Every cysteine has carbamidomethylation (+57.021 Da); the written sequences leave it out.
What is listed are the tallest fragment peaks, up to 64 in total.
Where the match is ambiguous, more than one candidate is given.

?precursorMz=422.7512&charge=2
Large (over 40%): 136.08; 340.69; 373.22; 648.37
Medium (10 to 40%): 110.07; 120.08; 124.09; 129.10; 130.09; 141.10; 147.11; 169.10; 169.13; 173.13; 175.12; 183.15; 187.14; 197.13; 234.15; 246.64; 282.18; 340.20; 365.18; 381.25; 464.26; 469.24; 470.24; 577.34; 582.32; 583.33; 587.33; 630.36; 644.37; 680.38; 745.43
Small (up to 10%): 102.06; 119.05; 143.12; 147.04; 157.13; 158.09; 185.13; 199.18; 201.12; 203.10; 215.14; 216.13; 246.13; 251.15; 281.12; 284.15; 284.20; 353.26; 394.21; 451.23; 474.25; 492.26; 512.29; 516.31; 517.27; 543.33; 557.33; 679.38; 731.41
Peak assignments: 147.11 y1; 234.15 y2; 365.18 y3; 464.26 y4; 577.34 y5; 648.37 y6; 745.43 y7; 373.22 y7++; 197.13 b2; 381.25 b4; 129.10 y1-H2O; 130.09 y1-NH3; 216.13 y2-H2O; 630.36 y6-H2O; 680.38 b7-H2O; 169.13 a2; 353.26 a4; 282.18 internal PAL; 284.20 internal ALV; 512.29 internal PALVM
Match: VPALVMSK
Confidence in the match: very strong
Runners-up: none close
Modifications: none
Chemical formula: C38H69N9O10S
Bonds covered: 7 of 7
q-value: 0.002
Specificity: one end was not made by the enzyme
Order not shown by the fragments: none

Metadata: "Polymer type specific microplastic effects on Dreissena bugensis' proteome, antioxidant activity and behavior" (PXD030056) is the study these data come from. The sample under study is from Dreissena rostriformis bugensis. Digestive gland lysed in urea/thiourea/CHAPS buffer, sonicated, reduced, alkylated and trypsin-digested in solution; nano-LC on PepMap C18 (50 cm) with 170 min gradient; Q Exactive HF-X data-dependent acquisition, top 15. Conditions of this sample: material: digestive gland. Protease for the digest: trypsin. Data acquired on Q Exactive HF-X.